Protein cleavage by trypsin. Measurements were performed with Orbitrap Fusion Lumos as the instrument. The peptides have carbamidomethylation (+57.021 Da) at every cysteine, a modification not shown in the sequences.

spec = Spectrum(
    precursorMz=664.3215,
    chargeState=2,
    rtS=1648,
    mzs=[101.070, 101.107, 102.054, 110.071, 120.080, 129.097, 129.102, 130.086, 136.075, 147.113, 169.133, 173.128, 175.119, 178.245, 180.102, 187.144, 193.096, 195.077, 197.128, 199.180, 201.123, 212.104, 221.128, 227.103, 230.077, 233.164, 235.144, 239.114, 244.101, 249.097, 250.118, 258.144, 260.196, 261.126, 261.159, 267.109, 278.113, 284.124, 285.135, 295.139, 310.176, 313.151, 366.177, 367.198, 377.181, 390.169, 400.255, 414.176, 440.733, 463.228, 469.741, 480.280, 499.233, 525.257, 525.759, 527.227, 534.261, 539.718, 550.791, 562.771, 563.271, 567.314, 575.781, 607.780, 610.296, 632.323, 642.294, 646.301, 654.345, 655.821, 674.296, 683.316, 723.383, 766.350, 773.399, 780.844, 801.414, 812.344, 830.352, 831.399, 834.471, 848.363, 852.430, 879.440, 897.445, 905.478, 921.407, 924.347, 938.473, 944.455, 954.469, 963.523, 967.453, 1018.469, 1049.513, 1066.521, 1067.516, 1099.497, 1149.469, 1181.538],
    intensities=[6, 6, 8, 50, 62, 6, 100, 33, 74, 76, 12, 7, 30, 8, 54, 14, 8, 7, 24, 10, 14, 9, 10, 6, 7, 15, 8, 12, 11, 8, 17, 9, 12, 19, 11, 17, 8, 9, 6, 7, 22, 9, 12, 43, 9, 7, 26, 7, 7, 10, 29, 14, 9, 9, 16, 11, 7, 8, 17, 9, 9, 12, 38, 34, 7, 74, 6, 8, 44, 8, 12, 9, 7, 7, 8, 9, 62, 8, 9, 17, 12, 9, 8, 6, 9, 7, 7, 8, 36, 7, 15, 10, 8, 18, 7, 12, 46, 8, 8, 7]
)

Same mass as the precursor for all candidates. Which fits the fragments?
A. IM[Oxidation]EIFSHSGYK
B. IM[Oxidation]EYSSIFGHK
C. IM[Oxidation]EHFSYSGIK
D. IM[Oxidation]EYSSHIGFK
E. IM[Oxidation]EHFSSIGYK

E, that is, IM[Oxidation]EHFSSIGYK. Counting the matched b and y ions gives 12 for A, 9 for B, 15 for C, 9 for D and 19 for E.

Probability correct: 0.99
Interpreted peaks:
| m/z | ion |
|---|---|
| 101.107 | immonium K |
| 102.054 | immonium E |
| 110.071 | immonium H |
| 120.080 | immonium F |
| 129.102 | y1-H2O |
| 130.086 | y1-NH3 |
| 136.075 | immonium Y |
| 147.113 | y1 |
| 173.128 | internal-SI-CO |
| 197.128 | b2-CH4SO |
| 201.123 | internal-SI |
| 239.114 | internal-EH-CO |
| 249.097 | internal-EH-H2O |
| 258.144 | internal-SIG |
| 261.126 | b2 |
| 267.109 | internal-EH |
| 285.135 | internal-HF |
| 310.176 | y2 |
| 367.198 | y3 |
| 390.169 | b3 |
| 414.176 | internal-EHF |
| 463.228 | b4-CH4SO |
| 469.741 | y8²⁺ |
| 480.280 | y4 |
| 499.233 | a4 |
| 525.257 | y9-H2O²⁺ |
| 527.227 | b4 |
| 534.261 | y9²⁺ |
| 567.314 | y5 |
| 575.781 | y10-CH4SO²⁺ |
| 607.780 | y10²⁺ |
| 610.296 | b5-CH4SO |
| 632.323 | prec-CH4SO²⁺ |
| 646.301 | a5 |
| 654.345 | y6 |
| 674.296 | b5 |
| 801.414 | y7 |
| 830.352 | b7-H2O |
| 848.363 | b7 |
| 897.445 | b8-CH4SO |
| 938.473 | y8 |
| 954.469 | b9-CH4SO |
| 1018.469 | b9 |
| 1049.513 | y9-H2O |
| 1067.516 | y9 |
| 1181.538 | b10 |